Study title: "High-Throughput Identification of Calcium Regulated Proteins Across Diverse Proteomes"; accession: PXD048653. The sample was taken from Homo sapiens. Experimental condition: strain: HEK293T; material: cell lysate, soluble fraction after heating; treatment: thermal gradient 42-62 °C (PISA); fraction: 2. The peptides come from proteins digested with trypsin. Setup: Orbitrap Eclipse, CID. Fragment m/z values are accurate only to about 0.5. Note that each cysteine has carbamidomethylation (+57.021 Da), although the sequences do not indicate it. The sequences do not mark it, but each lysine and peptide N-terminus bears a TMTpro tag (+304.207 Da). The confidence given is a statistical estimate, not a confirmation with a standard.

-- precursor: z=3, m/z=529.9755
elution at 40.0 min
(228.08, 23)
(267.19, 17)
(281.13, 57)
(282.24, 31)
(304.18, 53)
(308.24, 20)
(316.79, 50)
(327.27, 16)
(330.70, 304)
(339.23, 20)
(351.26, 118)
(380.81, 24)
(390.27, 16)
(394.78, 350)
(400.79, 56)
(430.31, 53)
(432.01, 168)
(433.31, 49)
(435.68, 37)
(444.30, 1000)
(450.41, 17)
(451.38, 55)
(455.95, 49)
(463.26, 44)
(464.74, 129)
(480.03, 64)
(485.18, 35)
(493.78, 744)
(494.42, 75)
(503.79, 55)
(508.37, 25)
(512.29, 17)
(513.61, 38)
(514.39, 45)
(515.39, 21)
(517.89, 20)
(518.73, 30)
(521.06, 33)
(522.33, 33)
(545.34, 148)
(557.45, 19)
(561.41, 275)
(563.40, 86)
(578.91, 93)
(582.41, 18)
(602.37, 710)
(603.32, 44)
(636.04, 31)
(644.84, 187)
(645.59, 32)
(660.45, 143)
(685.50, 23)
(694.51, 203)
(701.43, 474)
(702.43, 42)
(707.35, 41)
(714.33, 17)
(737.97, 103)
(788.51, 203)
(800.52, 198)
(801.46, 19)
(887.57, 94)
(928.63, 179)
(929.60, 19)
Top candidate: QQVQVVGLQER
Confidence: 99%
PTMs: only the fixed ones; Monoisotopic mass: 1586.9065 Da; Explained intensity: 73%; Bond coverage: 8 of 10; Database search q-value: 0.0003; Protein match: Kinesin-like protein KIF2A (KIF2A, O00139); Residues: 392-402; Taxon: Homo sapiens; Observed mass: 1586.905 Da; Residues the ladder does not order: L8-Q9, E10-R11
Fragment matches:
304.18	y2
330.70	b3++
351.26	y6++
394.78	b4++
400.79	y7++
433.31	b1
444.30	b5++
464.74	y8++
493.78	b6++
514.39	y9++
522.33	b7++
545.34	y4
561.41	b2
602.37	y5
603.32	y5 iso1
660.45	b3
701.43	y6
702.43	y6 iso1
788.51	b4
800.52	y7
801.46	y7 iso1
887.57	b5
928.63	y8
929.60	y8 iso1